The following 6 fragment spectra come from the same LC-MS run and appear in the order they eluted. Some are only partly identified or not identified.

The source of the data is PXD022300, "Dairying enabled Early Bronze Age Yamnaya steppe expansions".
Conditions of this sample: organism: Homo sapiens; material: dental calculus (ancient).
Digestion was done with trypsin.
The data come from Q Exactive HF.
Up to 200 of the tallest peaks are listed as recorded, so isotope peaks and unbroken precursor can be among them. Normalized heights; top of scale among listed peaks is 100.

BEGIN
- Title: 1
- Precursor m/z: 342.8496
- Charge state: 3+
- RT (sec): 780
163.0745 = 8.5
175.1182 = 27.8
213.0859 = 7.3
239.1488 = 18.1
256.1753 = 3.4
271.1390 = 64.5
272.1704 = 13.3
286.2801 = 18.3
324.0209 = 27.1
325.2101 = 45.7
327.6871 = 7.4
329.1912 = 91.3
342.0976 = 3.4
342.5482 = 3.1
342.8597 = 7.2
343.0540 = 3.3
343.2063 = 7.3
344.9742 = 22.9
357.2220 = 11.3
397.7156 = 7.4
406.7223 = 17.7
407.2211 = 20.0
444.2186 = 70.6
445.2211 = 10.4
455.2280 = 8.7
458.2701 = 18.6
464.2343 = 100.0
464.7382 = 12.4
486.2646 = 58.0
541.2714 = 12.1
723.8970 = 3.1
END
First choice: no peptide assigned

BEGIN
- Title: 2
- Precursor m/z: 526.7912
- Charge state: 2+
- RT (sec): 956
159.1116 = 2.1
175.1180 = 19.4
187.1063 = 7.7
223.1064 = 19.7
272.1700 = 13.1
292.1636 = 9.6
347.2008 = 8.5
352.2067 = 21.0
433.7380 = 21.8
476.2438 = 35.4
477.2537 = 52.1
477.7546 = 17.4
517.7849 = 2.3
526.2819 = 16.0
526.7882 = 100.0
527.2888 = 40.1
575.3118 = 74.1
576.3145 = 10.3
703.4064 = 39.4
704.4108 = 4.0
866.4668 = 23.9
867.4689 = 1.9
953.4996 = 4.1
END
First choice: VSYKVEATR
Probability correct: 0.99
Marked peaks: 175.1180 = y1 +R, 347.2008 = y3 +AT, 476.2438 = y4 +E, 575.3118 = y5 +V, 703.4064 = y6 +K, 352.2067 = y6++, 866.4668 = y7 +Y, 433.7380 = y7++, 953.4996 = y8 +S, 477.2537 = y8++, 187.1063 = b2 +VS, 159.1116 = a2, 517.7849 = precursor-H2O++, 526.7882 = precursor++, 292.1636 = internal-YK, 477.7546 = y8++ isotope, 527.2888 = precursor++ isotope, 576.3145 = y5 isotope, 704.4108 = y6 isotope, 867.4689 = y7 isotope

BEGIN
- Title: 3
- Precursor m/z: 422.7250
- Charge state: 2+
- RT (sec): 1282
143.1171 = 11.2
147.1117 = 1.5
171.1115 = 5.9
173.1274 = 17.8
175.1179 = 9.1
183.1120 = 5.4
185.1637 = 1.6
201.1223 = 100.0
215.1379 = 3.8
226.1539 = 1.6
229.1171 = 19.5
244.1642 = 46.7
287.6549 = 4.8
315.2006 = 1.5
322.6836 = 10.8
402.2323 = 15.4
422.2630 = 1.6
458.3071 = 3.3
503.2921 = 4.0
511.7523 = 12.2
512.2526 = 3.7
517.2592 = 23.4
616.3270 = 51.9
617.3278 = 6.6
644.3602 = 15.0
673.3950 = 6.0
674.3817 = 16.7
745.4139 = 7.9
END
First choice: no confident match

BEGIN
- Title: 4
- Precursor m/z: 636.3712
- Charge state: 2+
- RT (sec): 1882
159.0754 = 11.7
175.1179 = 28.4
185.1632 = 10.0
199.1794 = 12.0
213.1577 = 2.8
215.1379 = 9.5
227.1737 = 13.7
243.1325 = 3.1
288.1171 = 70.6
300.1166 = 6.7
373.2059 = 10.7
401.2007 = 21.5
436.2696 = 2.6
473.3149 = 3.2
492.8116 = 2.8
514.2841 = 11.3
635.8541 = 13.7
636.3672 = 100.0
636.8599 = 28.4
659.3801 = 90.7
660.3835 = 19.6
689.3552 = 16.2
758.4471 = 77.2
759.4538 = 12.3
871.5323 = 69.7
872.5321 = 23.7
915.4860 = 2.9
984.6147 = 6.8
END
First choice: ASEIIGKRELR
Probability correct: 0.70
Marked peaks: 175.1179 = y1 +R, 436.2696 = y7++, 492.8116 = y8++ +I, 159.0754 = b2 +AS, 288.1171 = b3 +E, 401.2007 = b4 +I, 514.2841 = b5 +I, 373.2059 = a4, 636.3672 = precursor++, 199.1794 = internal-II-CO, 215.1379 = internal-EI-CO, 227.1737 = internal-II, 243.1325 = internal-EI

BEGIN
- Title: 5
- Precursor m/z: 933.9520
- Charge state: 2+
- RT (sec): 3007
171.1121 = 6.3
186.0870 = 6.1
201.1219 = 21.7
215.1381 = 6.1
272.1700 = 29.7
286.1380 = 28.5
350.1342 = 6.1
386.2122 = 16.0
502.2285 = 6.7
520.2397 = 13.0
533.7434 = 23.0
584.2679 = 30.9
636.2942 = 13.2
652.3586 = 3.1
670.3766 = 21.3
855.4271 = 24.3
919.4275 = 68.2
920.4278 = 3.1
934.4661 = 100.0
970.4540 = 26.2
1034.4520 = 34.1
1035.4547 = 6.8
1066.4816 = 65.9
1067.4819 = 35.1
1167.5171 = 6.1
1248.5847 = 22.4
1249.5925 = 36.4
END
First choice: none found

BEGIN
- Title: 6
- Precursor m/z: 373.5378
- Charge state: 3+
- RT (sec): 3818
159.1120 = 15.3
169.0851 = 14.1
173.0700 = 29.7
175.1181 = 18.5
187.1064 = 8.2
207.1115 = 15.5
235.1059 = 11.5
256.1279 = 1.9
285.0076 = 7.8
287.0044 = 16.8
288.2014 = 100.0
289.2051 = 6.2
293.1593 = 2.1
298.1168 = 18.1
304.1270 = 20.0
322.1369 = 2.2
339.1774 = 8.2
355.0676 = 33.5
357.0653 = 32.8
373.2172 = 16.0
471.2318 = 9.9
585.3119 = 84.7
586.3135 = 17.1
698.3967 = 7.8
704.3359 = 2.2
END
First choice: unassigned